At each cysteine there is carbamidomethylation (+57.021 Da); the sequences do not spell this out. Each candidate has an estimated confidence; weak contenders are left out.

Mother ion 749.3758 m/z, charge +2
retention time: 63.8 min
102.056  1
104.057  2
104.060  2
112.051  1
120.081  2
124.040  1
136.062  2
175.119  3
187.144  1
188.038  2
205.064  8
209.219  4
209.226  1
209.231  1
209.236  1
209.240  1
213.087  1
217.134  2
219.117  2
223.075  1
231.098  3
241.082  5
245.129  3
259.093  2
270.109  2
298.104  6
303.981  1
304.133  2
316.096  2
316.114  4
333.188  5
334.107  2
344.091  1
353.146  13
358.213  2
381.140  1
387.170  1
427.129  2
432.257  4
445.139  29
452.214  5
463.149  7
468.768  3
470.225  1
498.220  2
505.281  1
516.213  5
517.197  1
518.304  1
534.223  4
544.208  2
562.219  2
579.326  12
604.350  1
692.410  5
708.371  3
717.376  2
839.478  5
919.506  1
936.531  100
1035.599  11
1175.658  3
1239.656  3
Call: EEGM[+15.9949]VPFIFVGTR
Estimated probability: 99%
PTMs: oxidation on M4
Theoretical neutral mass: 1496.7334 Da
Mass error: +2.5 ppm
Intensity explained: 80%
Bond coverage: 10 of 12
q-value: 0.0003
Species: Mus musculus
Fragment ions: a1 (102.06), F immonium (120.08), y1 (175.12), int(GM[+15.9949]) (205.06), int(PF-CO) (217.13), a2 (231.10), b2-H2O (241.08), int(PF) (245.13), b2 (259.09), b3-H2O (298.10), int(GM[+15.9949]V) (304.13), int(EGM[+15.9949]-H2O) (316.10), b3 (316.11), y3 (333.19), int(EGM[+15.9949]) (334.11), int(PFI) (358.21), y4 (432.26), b4-H2O (445.14), b4 (463.15), y8^2+ (468.77), b5-CH4SO (498.22), int(PFIF) (505.28), y9^2+ (518.30), a5 (534.22), b5-H2O (544.21), b5 (562.22), y5 (579.33), int(PFIFV) (604.35), y6 (692.41), parent-CH4SO^2+ (717.38), y7 (839.48), y8-NH3 (919.51), y8 (936.53), y9 (1035.60), y11-CH4SO (1175.66), y11 (1239.66)

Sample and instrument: Species sampled: Mus musculus. The sample: material: brain hemisphere dissociated cells; genotype: wild type (R6/2 littermate); treatment: UV cross-linked (254 nm); extract: oligo(dT) pull-down of RNA-bound peptides; method: Q Exactive HF, C18 nanoLC, DDA. For digestion, trypsin was used. Fragmentation type: HCD.